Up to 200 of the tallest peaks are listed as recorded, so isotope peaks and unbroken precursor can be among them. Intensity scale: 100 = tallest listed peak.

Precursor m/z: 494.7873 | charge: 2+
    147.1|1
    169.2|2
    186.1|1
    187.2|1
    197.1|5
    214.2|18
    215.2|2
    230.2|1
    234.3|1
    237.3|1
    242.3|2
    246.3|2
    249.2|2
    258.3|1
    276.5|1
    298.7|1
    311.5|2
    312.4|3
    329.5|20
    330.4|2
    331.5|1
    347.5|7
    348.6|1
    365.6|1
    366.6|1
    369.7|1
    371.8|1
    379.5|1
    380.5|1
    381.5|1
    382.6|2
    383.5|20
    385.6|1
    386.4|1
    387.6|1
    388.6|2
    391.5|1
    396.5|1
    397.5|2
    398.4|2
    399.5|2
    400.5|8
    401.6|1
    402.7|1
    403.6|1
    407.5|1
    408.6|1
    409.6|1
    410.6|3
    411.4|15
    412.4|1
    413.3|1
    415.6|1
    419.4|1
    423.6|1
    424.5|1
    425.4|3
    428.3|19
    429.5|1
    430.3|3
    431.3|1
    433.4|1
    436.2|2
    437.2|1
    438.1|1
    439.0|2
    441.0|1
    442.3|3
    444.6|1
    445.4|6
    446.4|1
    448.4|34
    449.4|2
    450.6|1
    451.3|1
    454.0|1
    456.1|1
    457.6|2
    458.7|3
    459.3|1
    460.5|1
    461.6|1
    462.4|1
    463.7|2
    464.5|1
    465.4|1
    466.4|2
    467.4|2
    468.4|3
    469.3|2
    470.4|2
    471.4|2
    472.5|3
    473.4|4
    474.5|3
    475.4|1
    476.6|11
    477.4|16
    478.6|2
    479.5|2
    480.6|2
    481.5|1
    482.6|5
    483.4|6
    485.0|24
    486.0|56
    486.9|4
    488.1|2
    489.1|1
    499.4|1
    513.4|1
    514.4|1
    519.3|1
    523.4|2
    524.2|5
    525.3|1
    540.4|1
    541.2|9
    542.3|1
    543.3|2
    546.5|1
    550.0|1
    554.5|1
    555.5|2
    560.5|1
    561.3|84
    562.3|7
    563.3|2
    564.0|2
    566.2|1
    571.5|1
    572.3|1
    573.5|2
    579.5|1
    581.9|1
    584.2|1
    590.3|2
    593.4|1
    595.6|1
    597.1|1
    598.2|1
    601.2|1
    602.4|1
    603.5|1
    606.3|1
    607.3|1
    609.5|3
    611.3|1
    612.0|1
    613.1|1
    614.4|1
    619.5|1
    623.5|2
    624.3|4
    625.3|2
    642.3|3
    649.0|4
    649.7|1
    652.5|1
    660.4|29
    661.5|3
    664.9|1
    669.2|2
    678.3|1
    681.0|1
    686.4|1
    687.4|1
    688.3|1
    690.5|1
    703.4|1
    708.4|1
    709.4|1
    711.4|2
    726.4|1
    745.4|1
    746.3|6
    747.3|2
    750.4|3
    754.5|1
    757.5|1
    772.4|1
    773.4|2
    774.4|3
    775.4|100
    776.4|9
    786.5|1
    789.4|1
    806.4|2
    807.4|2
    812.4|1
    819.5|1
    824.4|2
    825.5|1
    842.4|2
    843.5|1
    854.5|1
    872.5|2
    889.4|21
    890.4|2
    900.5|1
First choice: VNDVLTTVK [99%]
Theoretical neutral mass: 987.5601 Da; Precursor mass error: -0.0 ppm; Backbone bonds with an ion: 7 of 8; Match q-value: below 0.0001; Order not shown by the fragments: T7-V8
Peak annotations: 448.4 [y4] | 561.3 [y5] | 660.4 [y6] | 775.4 [y7] | 889.4 [y8] | 214.2 [b2] | 428.3 [b4] | 541.2 [b5] | 642.3 [b6] | 842.4 [b8] | 430.3 [y4-18] | 872.5 [y8-17] | 197.1 [b2-17] | 411.4 [b4-17] | 524.2 [b5-17] | 624.3 [b6-18] | 329.5 [b3 or y3-18] | 486.0 [prec-18^2+] | 412.4 [b4-17 iso1] | 429.5 [b4 iso1] | 431.3 [y4-18 iso1] | 449.4 [y4 iso1] | 525.3 [b5-17 iso1] | 542.3 [b5 iso1] | 562.3 [y5 iso1] | 661.5 [y6 iso1] | 776.4 [y7 iso1] | 843.5 [b8 iso1] | 890.4 [y8 iso1]

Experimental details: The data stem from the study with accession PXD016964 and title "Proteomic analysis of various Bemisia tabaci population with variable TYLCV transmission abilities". The sample analysed here came from Bemisia tabaci. Whole-body proteomes of nine laboratory-reared whitefly populations from two cryptic species (MEAM1 and MED) differing in their ability to transmit Tomato yellow leaf curl virus were compared. The aim was to find insect and bacterial symbiont proteins associated with efficient virus transmission, with three biological and three technical replicates per population. Sample conditions: material: whole adult insects; medium: cotton seedlings. Peptides were generated by digestion with trypsin. Spectra were acquired on LTQ Orbitrap Velos. Fragment m/z values are accurate only to about 0.5.